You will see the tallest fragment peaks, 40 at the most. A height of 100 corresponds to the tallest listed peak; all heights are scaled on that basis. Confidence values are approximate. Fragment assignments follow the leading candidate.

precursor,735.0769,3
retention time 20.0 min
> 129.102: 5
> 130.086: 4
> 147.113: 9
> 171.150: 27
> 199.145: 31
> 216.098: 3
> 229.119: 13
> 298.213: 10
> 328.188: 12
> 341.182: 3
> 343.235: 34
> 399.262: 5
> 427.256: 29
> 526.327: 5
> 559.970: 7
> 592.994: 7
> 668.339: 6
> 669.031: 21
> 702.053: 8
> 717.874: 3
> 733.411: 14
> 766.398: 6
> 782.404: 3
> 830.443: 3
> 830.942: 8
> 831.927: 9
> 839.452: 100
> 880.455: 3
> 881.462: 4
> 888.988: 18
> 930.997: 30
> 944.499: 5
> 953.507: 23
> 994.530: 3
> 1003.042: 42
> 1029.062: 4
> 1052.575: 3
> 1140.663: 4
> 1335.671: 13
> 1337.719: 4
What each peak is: 129.102: y(1)-H2O | 130.086: y(1)-NH3 | 147.113: y(1) | 171.150: a(2) | 199.145: b(2) | 229.119: int. VE | 298.213: b(3) | 328.188: int. VVE | 341.182: int. PDK | 343.235: y(3) | 399.262: a(4) | 427.256: b(4) | 526.327: b(5) | 669.031: y(18)+++ | 702.053: y(19)+++ | 733.411: y(13)++ | 782.404: y(14)-NH3++ | 830.443: y(15)-H2O++ | 830.942: y(15)-NH3++ | 839.452: y(15)++ | 888.988: y(16)++ | 930.997: b(17)++ | 944.499: y(17)-H2O++ | 953.507: y(17)++ | 994.530: y(18)-NH3++ | 1003.042: y(18)++ | 1029.062: b(19)++ | 1052.575: y(19)++ | 1337.719: y(12)
Best match: VVVEVPDKNGPIVRENDPVK (confidence 0.90)
PTMs: none | Molecular formula: C97H163N27O31 | Intensity explained: 88% | Bond coverage: 9 of 19 | Taxon: Methanococcus maripaludis | Measured neutral mass: 2202.209 Da | Order not fixed by the main ion series: P6-D7, N9-D17, P18-V19

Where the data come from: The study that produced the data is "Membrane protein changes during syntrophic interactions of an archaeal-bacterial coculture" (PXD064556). Organisms in this study: Nitratidesulfovibrio vulgaris str. Hildenborough and Methanococcus maripaludis S2. The sample: treatment: monoculture; material: whole cells; medium: CCMA medium, anaerobic, 37 °C; time: stationary phase. Cleavage enzyme: trypsin. MS instrument: Orbitrap Exploris 480 | fragmentation: HCD.